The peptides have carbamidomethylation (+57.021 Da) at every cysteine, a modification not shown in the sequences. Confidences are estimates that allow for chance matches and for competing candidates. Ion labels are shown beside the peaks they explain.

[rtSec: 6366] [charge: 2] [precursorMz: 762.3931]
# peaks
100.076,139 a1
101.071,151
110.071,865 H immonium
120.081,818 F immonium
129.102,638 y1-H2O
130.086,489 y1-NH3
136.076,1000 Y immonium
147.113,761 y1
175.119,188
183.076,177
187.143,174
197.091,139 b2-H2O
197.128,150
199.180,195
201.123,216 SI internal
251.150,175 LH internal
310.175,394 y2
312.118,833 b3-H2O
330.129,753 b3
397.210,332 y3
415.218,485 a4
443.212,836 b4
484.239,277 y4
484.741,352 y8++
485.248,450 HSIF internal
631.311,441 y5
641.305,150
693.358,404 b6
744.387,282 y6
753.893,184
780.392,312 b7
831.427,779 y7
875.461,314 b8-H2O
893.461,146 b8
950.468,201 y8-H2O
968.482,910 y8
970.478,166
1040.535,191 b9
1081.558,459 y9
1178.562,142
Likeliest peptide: [Formyl]-VSDILHSIFSSYK
Match confidence: 90%
PTMs: formylation on the N-terminus; Chemical formula: C70H106N16O22; Error: +3.2 ppm; Matched intensity: 90%; Bonds covered: 10 of 12; Protein match: Importin-5 (IPO5, O00410); Location: 842-854

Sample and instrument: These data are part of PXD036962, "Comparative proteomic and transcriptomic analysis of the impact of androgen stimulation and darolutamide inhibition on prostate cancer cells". Sample species: Homo sapiens. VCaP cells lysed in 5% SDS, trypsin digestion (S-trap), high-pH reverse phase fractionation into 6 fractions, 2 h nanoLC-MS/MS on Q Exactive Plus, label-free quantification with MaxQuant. Recorded for this sample: strain: VCaP; material: prostate cancer cell line. Protease for the digest: trypsin. Recorded with HCD fragmentation (instrument: Q Exactive Plus).